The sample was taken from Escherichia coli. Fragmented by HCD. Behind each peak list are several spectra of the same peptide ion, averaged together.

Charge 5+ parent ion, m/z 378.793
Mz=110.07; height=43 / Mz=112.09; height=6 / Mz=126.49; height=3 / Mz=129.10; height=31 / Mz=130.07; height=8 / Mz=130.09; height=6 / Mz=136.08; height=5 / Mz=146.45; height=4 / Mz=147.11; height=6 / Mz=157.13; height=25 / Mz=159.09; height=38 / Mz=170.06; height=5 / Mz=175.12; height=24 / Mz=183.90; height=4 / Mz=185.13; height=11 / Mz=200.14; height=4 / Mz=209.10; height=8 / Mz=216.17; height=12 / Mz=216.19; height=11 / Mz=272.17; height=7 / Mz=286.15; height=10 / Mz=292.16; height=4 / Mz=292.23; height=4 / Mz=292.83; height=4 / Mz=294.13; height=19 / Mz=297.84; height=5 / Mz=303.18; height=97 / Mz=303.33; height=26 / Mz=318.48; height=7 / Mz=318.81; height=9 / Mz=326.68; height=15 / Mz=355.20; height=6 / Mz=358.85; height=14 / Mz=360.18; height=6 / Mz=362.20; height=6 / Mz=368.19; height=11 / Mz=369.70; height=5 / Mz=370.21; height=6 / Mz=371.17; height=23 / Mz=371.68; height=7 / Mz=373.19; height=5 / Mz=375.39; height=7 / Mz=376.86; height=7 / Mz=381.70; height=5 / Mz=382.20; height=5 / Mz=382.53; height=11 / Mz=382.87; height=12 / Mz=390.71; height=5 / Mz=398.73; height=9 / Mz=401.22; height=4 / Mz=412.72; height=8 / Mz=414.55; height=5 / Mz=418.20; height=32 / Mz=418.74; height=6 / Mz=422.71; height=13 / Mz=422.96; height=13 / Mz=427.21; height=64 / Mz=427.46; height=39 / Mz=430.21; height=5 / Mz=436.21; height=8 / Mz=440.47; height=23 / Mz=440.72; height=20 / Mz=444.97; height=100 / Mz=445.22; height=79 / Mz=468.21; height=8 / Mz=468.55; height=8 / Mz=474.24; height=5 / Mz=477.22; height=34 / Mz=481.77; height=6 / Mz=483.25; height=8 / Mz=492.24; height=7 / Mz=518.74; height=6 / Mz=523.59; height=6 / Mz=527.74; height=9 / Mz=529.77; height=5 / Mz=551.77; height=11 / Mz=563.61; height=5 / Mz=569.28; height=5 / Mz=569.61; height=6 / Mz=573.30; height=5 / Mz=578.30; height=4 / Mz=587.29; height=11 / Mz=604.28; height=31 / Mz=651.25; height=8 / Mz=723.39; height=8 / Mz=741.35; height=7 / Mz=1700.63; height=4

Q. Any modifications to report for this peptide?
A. No, none.

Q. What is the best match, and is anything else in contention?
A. LAHRTEKTPDHWDQR
Confidence: 99%

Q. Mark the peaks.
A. Imm-H 110.07, Imm-R-NH3 112.09, a2 157.13, Imm-W 159.09, y1 175.12, b2 185.13, y2-NH3 286.15, y4-NH3 2+ 294.13, y2 303.18, y7 3+ 318.48, y5 2+ 371.17, y5 2+ isotope 371.68, parent-NH3 5+ 375.39, y3 418.20, b7 2+ 418.74, y7-H2O 2+ 468.21, y7 2+ 477.22, y8-H2O 2+ 518.74, y12 3+ 523.59, y8 2+ 527.74, y13 3+ 569.28, y4 604.28, PDHWD internal 651.25, y5 741.35

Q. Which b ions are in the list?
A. b2 and b7.